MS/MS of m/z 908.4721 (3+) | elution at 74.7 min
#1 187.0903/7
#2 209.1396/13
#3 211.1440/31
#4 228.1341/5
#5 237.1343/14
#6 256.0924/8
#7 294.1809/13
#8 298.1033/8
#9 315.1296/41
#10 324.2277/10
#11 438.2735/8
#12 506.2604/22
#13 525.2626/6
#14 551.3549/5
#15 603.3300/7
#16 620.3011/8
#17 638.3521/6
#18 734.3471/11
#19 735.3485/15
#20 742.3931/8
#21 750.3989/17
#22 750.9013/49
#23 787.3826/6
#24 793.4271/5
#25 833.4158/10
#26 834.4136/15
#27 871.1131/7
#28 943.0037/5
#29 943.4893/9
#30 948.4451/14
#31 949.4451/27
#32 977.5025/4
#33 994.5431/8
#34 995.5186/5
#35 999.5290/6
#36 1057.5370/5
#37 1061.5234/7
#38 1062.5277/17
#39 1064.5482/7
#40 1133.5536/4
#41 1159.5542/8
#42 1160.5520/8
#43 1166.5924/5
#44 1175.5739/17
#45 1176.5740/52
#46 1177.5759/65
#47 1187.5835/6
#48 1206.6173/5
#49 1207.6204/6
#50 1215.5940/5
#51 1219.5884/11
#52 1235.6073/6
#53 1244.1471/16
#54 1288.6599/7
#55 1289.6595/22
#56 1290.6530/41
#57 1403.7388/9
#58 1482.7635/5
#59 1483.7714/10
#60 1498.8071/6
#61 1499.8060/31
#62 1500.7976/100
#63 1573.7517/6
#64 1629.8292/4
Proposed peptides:
  HVINFDLPSDIEEYVHRIGRTGR (tentative, 60%)
  other (tentative, 40%)
Measured neutral mass: 2722.394 Da
Ions assigned:
y21++: 1244.1471
b2: 237.1343
a2: 209.1396
y21-NH3++: 1235.6073
y20++: 1187.5835
y17++: 999.5290
y16++: 943.0037
y13++: 793.4271
Probably co-isolated: NAEPLINLDVNNPDFK/2 at m/z 906.96, with y2 294.1809, b3 315.1296, y4 506.2604, b5 525.2626, y5 620.3011, b6 638.3521, y6 734.3471, y7 833.4158, y8 948.4451, y9 1061.5234, y10 1175.5739, y11 1288.6599

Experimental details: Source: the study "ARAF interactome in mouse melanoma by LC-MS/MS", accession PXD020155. Sample source (organism): Mus musculus. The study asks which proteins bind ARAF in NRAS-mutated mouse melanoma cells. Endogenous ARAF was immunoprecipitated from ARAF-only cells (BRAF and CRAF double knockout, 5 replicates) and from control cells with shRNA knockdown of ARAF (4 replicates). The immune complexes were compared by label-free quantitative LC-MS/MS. Recorded for this sample: strain: NRAS-mutated mouse melanoma cells; material: cultured melanoma cells; medium: HAM F-12 with 10% fetal bovine serum; extract: anti-ARAF immunoprecipitation, on-bead tryptic digest. Enzymatic digestion was performed using trypsin. The peptide ions were fragmented by HCD; the mass spectrometer was Q Exactive HF-X.